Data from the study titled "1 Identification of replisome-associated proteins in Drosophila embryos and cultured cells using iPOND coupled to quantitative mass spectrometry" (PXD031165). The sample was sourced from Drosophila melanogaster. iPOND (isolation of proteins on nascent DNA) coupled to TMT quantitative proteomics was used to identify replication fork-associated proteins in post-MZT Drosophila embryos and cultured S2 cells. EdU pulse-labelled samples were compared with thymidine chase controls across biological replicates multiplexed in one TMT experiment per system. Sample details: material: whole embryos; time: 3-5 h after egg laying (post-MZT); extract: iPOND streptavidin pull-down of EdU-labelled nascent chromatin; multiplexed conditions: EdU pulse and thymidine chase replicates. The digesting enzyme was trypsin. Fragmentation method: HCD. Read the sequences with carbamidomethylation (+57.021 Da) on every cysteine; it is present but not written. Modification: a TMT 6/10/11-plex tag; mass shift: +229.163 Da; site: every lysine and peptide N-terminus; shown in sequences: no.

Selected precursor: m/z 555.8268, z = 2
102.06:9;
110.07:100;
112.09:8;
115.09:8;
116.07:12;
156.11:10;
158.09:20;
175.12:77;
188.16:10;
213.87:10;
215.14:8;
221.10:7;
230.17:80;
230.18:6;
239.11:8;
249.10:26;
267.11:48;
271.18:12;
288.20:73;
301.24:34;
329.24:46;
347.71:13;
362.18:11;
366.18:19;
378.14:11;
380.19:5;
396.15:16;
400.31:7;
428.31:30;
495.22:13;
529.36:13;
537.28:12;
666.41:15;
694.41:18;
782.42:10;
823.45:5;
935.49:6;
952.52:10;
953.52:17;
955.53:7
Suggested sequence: VVEHEIR (prob. 99%)
Chemical formula: C46[13C]4H84N13[15N]O14; Share of listed intensity explained: 87%; Bonds covered: 5 of 6; From protein: Recombination repair protein 1 (Rrp1, P27864); Location: 656-662; Protein's organism: Drosophila melanogaster; Neutral mass: 1109.639 Da
Peak identities: 102.06 immonium E, 110.07 immonium H, 112.09 immonium R-NH3, 158.09 y1-NH3, 175.12 y1, 230.17 intact tag, 239.11 int EH-CO, 249.10 int EH-H2O, 267.11 int EH, 271.18 y2-NH3, 288.20 y2, 301.24 a1, 329.24 b1, 347.71 b4^2, 362.18 int HEI-H2O, 366.18 int VEH, 378.14 int EHE-H2O, 380.19 int HEI, 396.15 int EHE, 400.31 a2, 428.31 b2, 495.22 int VEHE, 529.36 a3, 537.28 y4-NH3, 666.41 a4, 694.41 b4, 782.42 y6, 823.45 b5